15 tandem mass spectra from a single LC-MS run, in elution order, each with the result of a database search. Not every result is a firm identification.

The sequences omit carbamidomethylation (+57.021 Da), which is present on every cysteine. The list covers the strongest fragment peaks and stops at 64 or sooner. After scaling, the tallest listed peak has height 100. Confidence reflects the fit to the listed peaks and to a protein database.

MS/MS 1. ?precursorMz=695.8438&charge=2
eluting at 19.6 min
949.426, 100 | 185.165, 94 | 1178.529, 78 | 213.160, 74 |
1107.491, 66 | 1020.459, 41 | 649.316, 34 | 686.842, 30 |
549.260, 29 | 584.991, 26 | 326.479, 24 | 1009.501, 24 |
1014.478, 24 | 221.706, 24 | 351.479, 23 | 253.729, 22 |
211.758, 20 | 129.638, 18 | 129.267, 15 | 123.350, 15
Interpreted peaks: 649.316 [y6] | 949.426 [y9] | 1020.459 [y10] | 1107.491 [y11] | 1178.529 [y12] | 213.160 [b2] | 1014.478 [b11] | 185.165 [a2] | 686.842 [precursor-H2O 2+]
Match: VLASAGNEGNTTEK
Assignment confidence: strong
Chemical formula: C56H95N17O24
Calculated mass: 1389.6736 Da
Bond coverage: 6 of 13
Taxon: Flavobacterium johnsoniae
Peptide ends: one end was not made by the enzyme

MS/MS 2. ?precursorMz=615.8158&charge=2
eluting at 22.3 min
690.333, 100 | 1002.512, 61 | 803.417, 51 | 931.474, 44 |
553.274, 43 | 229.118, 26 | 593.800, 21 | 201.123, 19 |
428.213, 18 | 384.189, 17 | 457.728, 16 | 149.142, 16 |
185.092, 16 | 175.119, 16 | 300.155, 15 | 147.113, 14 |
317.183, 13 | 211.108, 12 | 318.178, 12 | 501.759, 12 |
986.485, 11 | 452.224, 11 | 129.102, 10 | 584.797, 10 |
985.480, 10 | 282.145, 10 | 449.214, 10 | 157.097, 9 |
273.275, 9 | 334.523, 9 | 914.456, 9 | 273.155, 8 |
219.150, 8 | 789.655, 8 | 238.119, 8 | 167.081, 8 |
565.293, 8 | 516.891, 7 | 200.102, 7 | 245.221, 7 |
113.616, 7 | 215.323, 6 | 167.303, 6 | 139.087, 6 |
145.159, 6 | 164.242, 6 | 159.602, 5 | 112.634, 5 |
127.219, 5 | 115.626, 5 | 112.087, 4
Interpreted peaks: 175.119 [y1] | 452.224 [y3] | 553.274 [y4] | 690.333 [y5] | 803.417 [y6] | 931.474 [y7] | 1002.512 [y8] | 501.759 [y8 2+] | 229.118 [b2] | 300.155 [b3] | 428.213 [b4] | 457.728 [y7-NH3 2+] | 985.480 [y8-NH3] | 211.108 [b2-H2O] | 282.145 [b3-H2O] | 201.123 [a2] | 200.102 [int. AQ] | 112.087 [imm(R-NH3)] | 986.485 [y8-NH3 isotope]
Match: [Delta:H(2)C(2)]-TTAQIHTNYR
Assignment confidence: moderate

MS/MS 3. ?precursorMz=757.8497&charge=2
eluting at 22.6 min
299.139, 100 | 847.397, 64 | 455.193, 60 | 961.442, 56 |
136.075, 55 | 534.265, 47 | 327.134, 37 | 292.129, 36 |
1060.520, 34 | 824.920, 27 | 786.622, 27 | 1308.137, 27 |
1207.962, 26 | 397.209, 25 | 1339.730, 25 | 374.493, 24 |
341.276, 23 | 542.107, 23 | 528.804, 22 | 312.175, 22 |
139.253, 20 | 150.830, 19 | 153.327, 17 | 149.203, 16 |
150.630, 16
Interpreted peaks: 397.209 [y3] | 534.265 [y4] | 847.397 [y7] | 961.442 [y8] | 327.134 [b2] | 455.193 [b3] | 299.139 [a2] | 292.129 [int. YQ] | 136.075 [imm(Y)]
Match: YYQVNPTN[Deamidated]HYSK
Assignment confidence: strong
Chemical formula: C69H95N17O22
Calculated mass: 1513.6838 Da
Bond coverage: 6 of 11
Taxon: Flavobacterium johnsoniae

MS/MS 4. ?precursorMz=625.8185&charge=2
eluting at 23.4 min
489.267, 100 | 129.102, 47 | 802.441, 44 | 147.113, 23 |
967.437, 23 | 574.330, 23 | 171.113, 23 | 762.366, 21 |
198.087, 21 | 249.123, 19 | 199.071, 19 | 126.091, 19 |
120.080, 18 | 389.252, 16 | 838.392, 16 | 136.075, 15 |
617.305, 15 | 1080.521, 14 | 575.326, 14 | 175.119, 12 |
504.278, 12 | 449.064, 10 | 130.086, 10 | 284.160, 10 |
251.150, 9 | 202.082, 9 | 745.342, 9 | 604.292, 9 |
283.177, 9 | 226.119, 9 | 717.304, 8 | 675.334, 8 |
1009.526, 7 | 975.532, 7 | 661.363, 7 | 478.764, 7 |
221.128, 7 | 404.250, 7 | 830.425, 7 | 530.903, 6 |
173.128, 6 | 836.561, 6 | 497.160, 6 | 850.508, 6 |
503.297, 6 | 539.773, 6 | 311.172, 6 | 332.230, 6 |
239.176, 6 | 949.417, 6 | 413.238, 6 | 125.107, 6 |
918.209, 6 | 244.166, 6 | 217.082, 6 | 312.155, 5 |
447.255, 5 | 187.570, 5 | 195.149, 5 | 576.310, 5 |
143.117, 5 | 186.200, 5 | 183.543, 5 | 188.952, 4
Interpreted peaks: 147.113 [y1] | 489.267 [y5] | 604.292 [y6] | 675.334 [y7] | 838.392 [y8] | 967.437 [y9] | 1080.521 [y10] | 171.113 [b1] | 413.238 [b3] | 762.366 [b6] | 129.102 [y1-H2O] | 130.086 [y1-NH3] | 949.417 [y9-H2O] | 745.342 [b6-NH3] | 143.117 [a1] | 617.305 [precursor-NH3 2+] | 136.075 [imm(Y)]
Match: [Acetyl]-KIEYADPGSTK
Assignment confidence: strong
Chemical formula: C55H87N13O20
Calculated mass: 1249.6190 Da
Bond coverage: 7 of 10
Taxon: Flavobacterium johnsoniae

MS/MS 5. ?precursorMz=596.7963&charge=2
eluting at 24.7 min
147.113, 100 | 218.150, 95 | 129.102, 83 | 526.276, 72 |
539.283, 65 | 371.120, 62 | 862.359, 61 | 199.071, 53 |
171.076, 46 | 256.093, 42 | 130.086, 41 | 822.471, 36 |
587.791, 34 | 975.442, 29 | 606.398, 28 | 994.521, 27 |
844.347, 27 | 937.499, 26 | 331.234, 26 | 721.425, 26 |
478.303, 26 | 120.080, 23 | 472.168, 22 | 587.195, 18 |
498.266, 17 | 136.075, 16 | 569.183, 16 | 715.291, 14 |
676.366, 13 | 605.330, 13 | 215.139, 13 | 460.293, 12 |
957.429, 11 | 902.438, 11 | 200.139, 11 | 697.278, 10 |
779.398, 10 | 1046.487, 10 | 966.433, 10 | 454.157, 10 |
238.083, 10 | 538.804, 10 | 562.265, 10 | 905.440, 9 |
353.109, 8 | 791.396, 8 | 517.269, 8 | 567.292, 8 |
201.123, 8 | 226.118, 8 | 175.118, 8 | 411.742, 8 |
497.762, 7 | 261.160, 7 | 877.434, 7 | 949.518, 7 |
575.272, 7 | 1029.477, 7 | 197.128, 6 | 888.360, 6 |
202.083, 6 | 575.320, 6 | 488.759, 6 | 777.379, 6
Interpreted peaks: 147.113 [y1] | 218.150 [y2] | 331.234 [y3] | 478.303 [y4] | 606.398 [y5] | 721.425 [y6] | 822.471 [y7] | 411.742 [y7 2+] | 937.499 [y8] | 994.521 [y9] | 497.762 [y9 2+] | 526.276 [y10 2+] | 199.071 [b2] | 256.093 [b3] | 371.120 [b4] | 472.168 [b5] | 587.195 [b6] | 715.291 [b7] | 862.359 [b8] | 975.442 [b9] | 1046.487 [b10] | 129.102 [y1-H2O] | 130.086 [y1-NH3] | 200.139 [y2-H2O] | 201.123 [y2-NH3] | 460.293 [y4-H2O] | 488.759 [y9-H2O 2+] | 517.269 [y10-H2O 2+] | 238.083 [b3-H2O] | 353.109 [b4-H2O] | 454.157 [b5-H2O] | 569.183 [b6-H2O] | 697.278 [b7-H2O] | 844.347 [b8-H2O] | 957.429 [b9-H2O] | 171.076 [a2] | 587.791 [precursor-H2O 2+] | 261.160 [int. FL] | 120.080 [imm(F)]
Match: [Delta:H(2)C(2)]-DGGDTDKFLAK
Assignment confidence: strong
Calculated mass: 1191.5772 Da
Bond coverage: 10 of 10
Taxon: Flavobacterium johnsoniae

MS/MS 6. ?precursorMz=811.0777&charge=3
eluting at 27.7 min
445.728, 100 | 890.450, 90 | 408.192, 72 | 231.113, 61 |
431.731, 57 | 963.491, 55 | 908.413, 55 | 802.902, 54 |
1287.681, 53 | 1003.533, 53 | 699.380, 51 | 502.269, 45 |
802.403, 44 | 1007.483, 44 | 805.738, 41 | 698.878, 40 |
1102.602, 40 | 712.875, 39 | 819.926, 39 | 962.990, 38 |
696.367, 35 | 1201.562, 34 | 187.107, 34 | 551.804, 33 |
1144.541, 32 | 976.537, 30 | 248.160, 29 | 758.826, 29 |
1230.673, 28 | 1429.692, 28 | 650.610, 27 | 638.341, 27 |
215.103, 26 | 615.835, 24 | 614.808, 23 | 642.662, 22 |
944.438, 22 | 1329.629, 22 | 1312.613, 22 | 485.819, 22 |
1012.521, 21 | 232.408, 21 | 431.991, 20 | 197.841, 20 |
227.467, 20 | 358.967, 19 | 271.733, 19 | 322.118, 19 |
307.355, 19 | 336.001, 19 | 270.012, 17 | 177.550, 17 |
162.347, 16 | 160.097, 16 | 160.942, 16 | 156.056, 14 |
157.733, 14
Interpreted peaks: 248.160 [y2] | 408.192 [y3] | 908.413 [y8] | 1007.483 [y9] | 1144.541 [y10] | 1201.562 [y11] | 1329.629 [y12] | 696.367 [b6] | 890.450 [b8] | 445.728 [b8 2+] | 1003.533 [b9] | 502.269 [b9 2+] | 1102.602 [b10] | 551.804 [b10 2+] | 1230.673 [b11] | 615.835 [b11 2+] | 1287.681 [b12] | 712.875 [b13 2+] | 819.926 [b15 2+] | 962.990 [b18 2+] | 1012.521 [b19 2+] | 1312.613 [y12-NH3] | 187.107 [int. VD-CO] | 215.103 [int. VD] | 963.491 [b18 2+ isotope]
Match: [Delta:H(2)C(2)]-LGDRLDGHIVQGHVDQTGVCTK
Assignment confidence: moderate

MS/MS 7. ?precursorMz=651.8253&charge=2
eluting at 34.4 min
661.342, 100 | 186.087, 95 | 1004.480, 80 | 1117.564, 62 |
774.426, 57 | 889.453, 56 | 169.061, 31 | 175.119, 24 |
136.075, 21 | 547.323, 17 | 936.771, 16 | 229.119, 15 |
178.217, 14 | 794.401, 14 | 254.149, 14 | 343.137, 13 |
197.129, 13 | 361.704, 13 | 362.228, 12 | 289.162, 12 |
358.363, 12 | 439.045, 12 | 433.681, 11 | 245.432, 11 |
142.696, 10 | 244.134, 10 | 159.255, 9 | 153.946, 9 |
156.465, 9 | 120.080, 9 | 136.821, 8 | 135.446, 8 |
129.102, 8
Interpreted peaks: 175.119 [y1] | 289.162 [y2] | 661.342 [y5] | 774.426 [y6] | 889.453 [y7] | 1004.480 [y8] | 1117.564 [y9] | 186.087 [b2] | 169.061 [b2-NH3] | 794.401 [b8-H2O] | 229.119 [int. ID]
Match: GQIDDIGIW[Oxidation]NR
Assignment confidence: moderate

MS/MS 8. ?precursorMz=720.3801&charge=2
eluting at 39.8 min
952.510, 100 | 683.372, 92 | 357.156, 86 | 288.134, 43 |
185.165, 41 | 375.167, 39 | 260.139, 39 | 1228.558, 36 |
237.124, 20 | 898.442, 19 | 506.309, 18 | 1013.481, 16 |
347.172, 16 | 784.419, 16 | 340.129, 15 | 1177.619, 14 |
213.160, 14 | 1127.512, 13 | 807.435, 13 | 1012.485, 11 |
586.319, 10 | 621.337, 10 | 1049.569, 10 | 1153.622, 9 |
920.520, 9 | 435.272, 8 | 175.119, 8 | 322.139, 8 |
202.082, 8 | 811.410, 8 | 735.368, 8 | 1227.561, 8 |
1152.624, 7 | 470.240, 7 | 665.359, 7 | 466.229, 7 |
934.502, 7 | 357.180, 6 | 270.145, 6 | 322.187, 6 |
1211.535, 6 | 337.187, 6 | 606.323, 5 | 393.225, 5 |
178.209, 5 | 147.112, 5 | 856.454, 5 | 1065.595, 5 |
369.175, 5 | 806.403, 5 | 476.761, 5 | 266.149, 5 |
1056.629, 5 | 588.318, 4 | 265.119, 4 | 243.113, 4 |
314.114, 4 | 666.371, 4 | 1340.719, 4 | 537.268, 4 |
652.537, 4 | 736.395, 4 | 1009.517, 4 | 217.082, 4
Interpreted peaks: 147.112 [y1] | 586.319 [y6] | 683.372 [y7] | 784.419 [y8] | 952.510 [y10] | 476.761 [y10 2+] | 1065.595 [y11] | 1152.624 [y12] | 288.134 [b2] | 375.167 [b3] | 665.359 [y7-H2O] | 934.502 [y10-H2O] | 357.156 [b3-H2O] | 470.240 [b4-H2O] | 260.139 [a2] | 347.172 [a3] | 266.149 [int. PPA] | 270.145 [int. PAT] | 337.187 [int. PPAA] | 369.175 [int. PAAE] | 466.229 [int. PPAAE] | 537.268 [int. PPAAEA] | 1153.622 [y12 isotope]
Match: [Delta:H(2)C(2)]-NFSLPATPPAAEAK
Assignment confidence: strong
Calculated mass: 1438.7456 Da
Bond coverage: 7 of 13
Taxon: Flavobacterium johnsoniae

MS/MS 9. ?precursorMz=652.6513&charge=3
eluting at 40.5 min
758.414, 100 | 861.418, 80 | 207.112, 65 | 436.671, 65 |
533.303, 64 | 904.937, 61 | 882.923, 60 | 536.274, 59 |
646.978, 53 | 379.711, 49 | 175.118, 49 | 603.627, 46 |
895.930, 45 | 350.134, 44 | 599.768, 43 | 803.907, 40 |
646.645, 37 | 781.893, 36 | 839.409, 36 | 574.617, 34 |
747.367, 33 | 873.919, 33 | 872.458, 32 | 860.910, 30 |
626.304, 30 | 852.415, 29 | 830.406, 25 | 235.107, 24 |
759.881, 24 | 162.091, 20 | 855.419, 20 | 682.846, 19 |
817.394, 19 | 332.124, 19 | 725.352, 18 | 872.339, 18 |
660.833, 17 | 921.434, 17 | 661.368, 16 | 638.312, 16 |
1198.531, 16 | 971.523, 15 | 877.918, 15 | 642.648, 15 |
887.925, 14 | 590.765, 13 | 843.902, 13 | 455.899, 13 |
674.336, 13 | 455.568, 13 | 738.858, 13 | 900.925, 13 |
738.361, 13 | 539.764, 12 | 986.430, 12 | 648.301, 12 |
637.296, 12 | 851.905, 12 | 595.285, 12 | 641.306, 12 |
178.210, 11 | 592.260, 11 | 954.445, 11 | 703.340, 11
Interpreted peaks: 175.118 [y1] | 533.303 [y5] | 661.368 [y6] | 758.414 [y7] | 379.711 [y7 2+] | 872.458 [y8] | 971.523 [y9] | 626.304 [y11 2+] | 682.846 [y12 2+] | 747.367 [y13 2+] | 803.907 [y14 2+] | 536.274 [y14 3+] | 861.418 [y15 2+] | 574.617 [y15 3+] | 904.937 [y16 2+] | 603.627 [y16 3+] | 235.107 [b2] | 350.134 [b3] | 592.260 [b5] | 872.339 [b7] | 1198.531 [b10] | 674.336 [y12-NH3 2+] | 738.361 [y13-H2O 2+] | 738.858 [y13-NH3 2+] | 852.415 [y15-H2O 2+] | 895.930 [y16-H2O 2+] | 332.124 [b3-H2O] | 207.112 [a2] | 646.645 [precursor-H2O 3+] | 646.978 [precursor-NH3 3+]
Match: FSDLEIEIVNPQGTTVR, carrying a calcium ion in place of two protons (+37.947 Da) at an undetermined site
Assignment confidence: strong
Taxon: Flavobacterium johnsoniae

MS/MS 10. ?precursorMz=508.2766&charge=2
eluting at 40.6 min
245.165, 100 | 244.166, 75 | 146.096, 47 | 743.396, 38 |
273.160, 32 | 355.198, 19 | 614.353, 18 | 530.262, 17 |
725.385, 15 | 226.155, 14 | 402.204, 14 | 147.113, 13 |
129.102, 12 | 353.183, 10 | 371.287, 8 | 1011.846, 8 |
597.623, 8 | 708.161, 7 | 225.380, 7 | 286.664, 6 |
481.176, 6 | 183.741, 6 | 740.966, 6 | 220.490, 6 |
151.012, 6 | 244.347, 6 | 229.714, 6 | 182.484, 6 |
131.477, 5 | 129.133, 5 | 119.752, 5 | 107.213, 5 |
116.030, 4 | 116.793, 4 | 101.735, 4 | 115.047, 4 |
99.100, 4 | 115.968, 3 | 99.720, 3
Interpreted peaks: 147.113 [y1] | 244.166 [y2] | 614.353 [y5] | 743.396 [y6] | 273.160 [b2] | 402.204 [b3] | 530.262 [b4] | 129.102 [y1-H2O] | 226.155 [y2-H2O] | 355.198 [y3-H2O] | 725.385 [y6-H2O] | 245.165 [a2]
Match: [Delta:H(2)C(2)]-VFEQLEPK
Assignment confidence: strong
Calculated mass: 1014.5386 Da
Bond coverage: 5 of 7
Taxon: Flavobacterium johnsoniae

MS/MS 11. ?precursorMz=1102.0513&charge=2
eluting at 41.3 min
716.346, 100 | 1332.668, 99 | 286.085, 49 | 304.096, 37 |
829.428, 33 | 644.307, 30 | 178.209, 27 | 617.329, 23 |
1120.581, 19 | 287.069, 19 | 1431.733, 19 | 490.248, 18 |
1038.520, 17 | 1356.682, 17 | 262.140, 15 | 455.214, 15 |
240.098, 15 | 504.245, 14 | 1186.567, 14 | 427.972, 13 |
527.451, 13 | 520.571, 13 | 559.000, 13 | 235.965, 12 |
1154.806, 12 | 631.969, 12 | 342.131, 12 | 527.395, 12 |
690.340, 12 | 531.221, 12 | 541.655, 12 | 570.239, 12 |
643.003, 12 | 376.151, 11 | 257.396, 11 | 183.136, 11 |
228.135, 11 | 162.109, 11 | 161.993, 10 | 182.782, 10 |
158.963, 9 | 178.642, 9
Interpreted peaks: 262.140 [y2] | 490.248 [y4] | 716.346 [y6] | 829.428 [y7] | 1120.581 [y9] | 1332.668 [y11] | 1431.733 [y12] | 304.096 [b2] | 531.221 [b4] | 644.307 [b5] | 240.098 [b2-CH4SO] | 286.085 [b2-H2O] | 287.069 [b2-NH3] | 228.135 [int. IN] | 342.131 [int. PED] | 376.151 [int. PDY] | 455.214 [int. LPED] | 504.245 [int. PDYK] | 570.239 [int. PEDLD] | 617.329 [int. PDYKL]
Match: [Acetyl]-NM[Oxidation]INLQVPDYKLPEDLDK
Assignment confidence: strong
Chemical formula: C97H155N23O33S
Calculated mass: 2202.0878 Da
Bond coverage: 10 of 17
Taxon: Flavobacterium johnsoniae

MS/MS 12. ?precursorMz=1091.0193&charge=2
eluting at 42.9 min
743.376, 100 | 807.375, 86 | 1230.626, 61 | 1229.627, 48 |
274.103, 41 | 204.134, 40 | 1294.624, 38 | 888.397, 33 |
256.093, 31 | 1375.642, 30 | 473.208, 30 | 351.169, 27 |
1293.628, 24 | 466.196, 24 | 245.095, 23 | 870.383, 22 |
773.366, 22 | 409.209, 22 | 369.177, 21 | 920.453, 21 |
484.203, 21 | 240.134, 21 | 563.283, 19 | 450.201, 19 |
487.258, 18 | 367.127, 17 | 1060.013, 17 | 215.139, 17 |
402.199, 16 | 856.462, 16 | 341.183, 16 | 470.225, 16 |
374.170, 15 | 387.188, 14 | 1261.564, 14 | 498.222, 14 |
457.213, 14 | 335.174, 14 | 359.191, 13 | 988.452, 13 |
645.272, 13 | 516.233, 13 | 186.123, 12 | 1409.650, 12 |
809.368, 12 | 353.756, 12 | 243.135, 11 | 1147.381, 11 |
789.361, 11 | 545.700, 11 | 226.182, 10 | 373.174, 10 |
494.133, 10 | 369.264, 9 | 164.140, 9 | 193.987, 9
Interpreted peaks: 204.134 [y2] | 335.174 [y3] | 450.201 [y4] | 563.283 [y5] | 807.375 [y7] | 920.453 [y8] | 1293.628 [y11] | 274.103 [b3] | 387.188 [b4] | 516.233 [b5] | 645.272 [b6] | 773.366 [b7] | 888.397 [b8] | 1261.564 [b11] | 186.123 [y2-H2O] | 743.376 [y7-CH4SO] | 789.361 [y7-H2O] | 856.462 [y8-CH4SO] | 1229.627 [y11-CH4SO] | 256.093 [b3-H2O] | 369.177 [b4-H2O] | 498.222 [b5-H2O] | 870.383 [b8-H2O] | 359.191 [a4] | 341.183 [int. KDP] | 373.174 [int. EKD] | 374.170 [int. PFE] | 470.225 [int. EKDP] | 473.208 [int. PM[Oxidation]ID] | 487.258 [int. PFEL] | 1230.626 [y11-CH4SO isotope] | 1294.624 [y11 isotope]
Match: N[Deamidated]GTLEEKDPFELPM[Oxidation]IDMGK
Assignment confidence: strong
Chemical formula: C94H149N21O34S2
Calculated mass: 2180.0017 Da
Bond coverage: 12 of 18
Taxon: Flavobacterium johnsoniae

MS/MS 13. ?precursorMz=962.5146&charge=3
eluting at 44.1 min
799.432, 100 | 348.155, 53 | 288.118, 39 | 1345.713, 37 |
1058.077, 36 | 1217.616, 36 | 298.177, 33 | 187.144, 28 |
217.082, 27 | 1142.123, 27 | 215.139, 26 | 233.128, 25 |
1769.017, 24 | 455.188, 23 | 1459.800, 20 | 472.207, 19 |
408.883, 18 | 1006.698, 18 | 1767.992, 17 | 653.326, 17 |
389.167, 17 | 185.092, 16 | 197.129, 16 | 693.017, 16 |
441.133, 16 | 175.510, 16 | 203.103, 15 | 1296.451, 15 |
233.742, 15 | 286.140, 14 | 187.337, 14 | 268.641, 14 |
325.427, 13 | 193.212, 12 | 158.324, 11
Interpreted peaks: 799.432 [y8] | 1217.616 [y11] | 1345.713 [y12] | 1767.992 [y16] | 1058.077 [y19 2+] | 1142.123 [y21 2+] | 215.139 [b2] | 197.129 [b2-H2O] | 298.177 [b3-H2O] | 187.144 [a2] | 185.092 [int. SP] | 203.103 [int. TT] | 217.082 [int. DT] | 288.118 [int. TAD] | 348.155 [int. PYS] | 389.167 [int. TTAD] | 455.188 [int. PNAGD]
Match: ITTADTPAPYSPVLLKDW[Trp->Kynurenin]LPNAGDVVK
Assignment confidence: weak

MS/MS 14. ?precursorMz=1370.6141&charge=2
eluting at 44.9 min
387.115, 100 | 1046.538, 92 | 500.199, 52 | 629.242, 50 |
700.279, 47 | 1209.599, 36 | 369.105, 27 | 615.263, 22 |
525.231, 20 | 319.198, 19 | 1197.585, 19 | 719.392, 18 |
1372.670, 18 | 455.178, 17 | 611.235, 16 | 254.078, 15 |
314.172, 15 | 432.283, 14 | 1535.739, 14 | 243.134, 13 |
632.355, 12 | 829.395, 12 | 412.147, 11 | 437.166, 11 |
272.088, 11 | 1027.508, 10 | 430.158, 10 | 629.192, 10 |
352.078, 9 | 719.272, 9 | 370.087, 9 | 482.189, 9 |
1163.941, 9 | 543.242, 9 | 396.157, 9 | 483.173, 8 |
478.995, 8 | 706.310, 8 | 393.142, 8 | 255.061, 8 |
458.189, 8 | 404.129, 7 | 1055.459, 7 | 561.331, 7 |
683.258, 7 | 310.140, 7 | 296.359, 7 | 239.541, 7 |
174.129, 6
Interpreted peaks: 319.198 [y3] | 432.283 [y4] | 561.331 [y5] | 632.355 [y6] | 719.392 [y7] | 1046.538 [y10] | 1209.599 [y11] | 1372.670 [y12] | 1535.739 [y13] | 272.088 [b2] | 387.115 [b3] | 500.199 [b4] | 629.242 [b5] | 700.279 [b6] | 254.078 [b2-H2O] | 255.061 [b2-NH3] | 369.105 [b3-H2O] | 370.087 [b3-NH3] | 482.189 [b4-H2O] | 483.173 [b4-NH3] | 611.235 [b5-H2O] | 683.258 [b6-NH3] | 243.134 [int. IE] | 314.172 [int. IEA] | 393.142 [int. NYD] | 615.263 [int. PTESAE]
Match: [Acetyl]-DNDIEAINYDYYYPTESAEITAK
Assignment confidence: strong
Chemical formula: C122H174N26O46
Calculated mass: 2739.2076 Da
Bond coverage: 14 of 22
Taxon: Flavobacterium johnsoniae

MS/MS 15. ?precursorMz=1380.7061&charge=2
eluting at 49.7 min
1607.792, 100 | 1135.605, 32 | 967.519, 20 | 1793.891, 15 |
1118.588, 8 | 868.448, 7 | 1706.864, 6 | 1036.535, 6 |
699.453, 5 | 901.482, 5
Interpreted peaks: 1607.792 [y13] | 1706.864 [y14] | 1036.535 [b11-NH3] | 1135.605 [b12-NH3]
Match: GAPITLDVTANVLYNEKFEFGAAYR with an M+1 precursor
Assignment confidence: weak

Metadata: The biological material was derived from Flavobacterium johnsoniae UW101. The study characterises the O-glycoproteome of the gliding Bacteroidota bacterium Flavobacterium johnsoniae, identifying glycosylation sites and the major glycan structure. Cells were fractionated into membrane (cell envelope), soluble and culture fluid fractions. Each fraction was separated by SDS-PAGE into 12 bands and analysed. Conditions of this sample: strain: UW101; extract: SDS-PAGE gel bands, trypsin digest. Protease: trypsin. Note that the instrument was Orbitrap Fusion Lumos.